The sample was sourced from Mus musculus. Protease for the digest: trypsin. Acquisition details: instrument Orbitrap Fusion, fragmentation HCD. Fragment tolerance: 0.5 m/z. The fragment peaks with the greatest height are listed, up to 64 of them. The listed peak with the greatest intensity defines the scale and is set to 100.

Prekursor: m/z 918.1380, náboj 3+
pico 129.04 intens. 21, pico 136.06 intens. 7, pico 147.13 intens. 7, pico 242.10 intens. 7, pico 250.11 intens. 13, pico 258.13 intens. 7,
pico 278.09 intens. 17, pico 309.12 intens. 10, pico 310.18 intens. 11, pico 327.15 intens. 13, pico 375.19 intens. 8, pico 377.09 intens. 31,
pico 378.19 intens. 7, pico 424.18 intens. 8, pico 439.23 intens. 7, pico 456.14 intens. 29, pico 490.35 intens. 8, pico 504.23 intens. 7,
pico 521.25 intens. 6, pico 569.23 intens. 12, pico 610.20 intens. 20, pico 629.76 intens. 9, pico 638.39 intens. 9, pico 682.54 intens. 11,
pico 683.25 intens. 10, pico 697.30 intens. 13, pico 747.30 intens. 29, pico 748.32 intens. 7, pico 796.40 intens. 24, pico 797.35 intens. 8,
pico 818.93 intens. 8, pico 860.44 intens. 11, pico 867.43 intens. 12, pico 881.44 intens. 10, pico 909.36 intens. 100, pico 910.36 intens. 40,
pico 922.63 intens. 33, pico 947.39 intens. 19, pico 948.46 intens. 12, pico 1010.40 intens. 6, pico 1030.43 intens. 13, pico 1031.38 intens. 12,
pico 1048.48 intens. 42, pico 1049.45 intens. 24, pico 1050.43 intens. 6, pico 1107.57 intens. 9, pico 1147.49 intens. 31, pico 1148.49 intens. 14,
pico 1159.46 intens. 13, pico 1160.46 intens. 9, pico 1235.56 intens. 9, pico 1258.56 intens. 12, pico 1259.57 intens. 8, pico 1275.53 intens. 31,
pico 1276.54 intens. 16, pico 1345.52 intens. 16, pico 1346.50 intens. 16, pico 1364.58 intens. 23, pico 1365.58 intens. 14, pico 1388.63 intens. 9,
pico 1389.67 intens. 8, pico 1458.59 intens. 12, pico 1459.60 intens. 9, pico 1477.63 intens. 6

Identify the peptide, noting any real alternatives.
  KFVEEYIPTQEIQVTSIHWNYK (confidence 0.99)

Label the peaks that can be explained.
129.04 y1-H2O, 136.06 Y immonium, 147.13 y1, 258.13 b2-H2O, 310.18 y2, 375.19 b3, 424.18 y3, 504.23 b4, 610.20 y4, 638.39 y10^2+, 683.25 b11^2+, 747.30 y5, 748.32 y5 M+1, 796.40 b6, 797.35 b6 M+1, 860.44 y6, 909.36 b7, 910.36 b7 M+1, 922.63 y15^2+, 947.39 y7, 948.46 y7 M+1, 1030.43 y8-H2O, 1048.48 y8, 1049.45 y8 M+1, 1107.57 b9, 1147.49 y9, 1148.49 y9 M+1, 1235.56 b10, 1258.56 y10-NH3, 1259.57 y10-NH3 M+1, 1275.53 y10, 1276.54 y10 M+1, 1364.58 b11, 1365.58 b11 M+1, 1388.63 y11, 1389.67 y11 M+1, 1477.63 b12

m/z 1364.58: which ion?
That's b11 at m/z 1364.58, in other words the first 11 residues (KFVEEYIPTQE), charge 1+.

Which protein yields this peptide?
Rab-like protein 6 (Rabl6, Q5U3K5), residues 67 to 88.

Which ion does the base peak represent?
The identity of the m/z 909.36 peak is b7: the first 7 residues (KFVEEYI), charge 1+.

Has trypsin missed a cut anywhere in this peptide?
The count is 1, after K1.